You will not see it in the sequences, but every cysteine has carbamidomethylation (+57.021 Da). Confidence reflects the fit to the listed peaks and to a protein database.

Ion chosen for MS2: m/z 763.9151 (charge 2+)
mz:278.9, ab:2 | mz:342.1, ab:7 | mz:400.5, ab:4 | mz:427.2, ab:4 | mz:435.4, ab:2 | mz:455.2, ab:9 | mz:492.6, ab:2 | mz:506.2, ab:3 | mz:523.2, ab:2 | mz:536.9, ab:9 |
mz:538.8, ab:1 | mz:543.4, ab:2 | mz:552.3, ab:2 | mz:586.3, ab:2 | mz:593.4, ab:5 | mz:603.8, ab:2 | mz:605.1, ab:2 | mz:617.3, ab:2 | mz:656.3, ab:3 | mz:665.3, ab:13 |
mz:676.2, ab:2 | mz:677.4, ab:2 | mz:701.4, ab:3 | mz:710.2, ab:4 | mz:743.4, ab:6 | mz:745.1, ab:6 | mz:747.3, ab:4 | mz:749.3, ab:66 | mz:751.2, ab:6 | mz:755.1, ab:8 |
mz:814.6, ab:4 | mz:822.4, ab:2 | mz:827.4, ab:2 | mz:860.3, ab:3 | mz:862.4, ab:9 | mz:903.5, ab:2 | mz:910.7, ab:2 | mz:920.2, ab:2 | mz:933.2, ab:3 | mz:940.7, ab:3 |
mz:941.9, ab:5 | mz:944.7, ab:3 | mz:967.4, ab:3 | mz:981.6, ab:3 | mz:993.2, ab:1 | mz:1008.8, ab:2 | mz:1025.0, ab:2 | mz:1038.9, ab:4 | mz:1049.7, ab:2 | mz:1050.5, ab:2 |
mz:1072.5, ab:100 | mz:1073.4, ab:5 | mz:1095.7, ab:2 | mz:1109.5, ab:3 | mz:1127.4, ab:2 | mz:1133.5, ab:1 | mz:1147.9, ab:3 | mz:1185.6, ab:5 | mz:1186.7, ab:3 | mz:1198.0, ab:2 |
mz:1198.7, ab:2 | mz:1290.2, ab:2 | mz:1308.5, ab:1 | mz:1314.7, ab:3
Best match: VLEIPLLPENSM[Oxidation]R
Reliability: 0.99
Alternatives: -
Calculated monoisotopic mass: 1525.8174 Da
Intensity explained: 66%
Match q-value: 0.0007
Neutral mass: 1525.816 Da
Order not fixed by the main ion series: V1-L2, P5-L6, P8-E9, N10-R13
Marked peaks:
523.2 y4
749.3 y6
862.4 y7
1072.5 y9
536.9 y9++
1185.6 y10
593.4 y10++
1314.7 y11
342.1 b3
455.2 b4
665.3 b6
506.2 y4-NH3
427.2 a4
755.1 p-H2O++
1073.4 y9 iso1
1186.7 y10 iso1

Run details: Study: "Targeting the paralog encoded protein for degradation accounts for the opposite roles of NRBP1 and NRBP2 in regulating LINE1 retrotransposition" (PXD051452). The sample was taken from Homo sapiens. Recorded for this sample: strain: MCF-7; material: cells; extract: immunoprecipitate, in-gel trypsin digest. The proteins underwent trypsin digestion. Fragment m/z values are accurate only to about 0.5.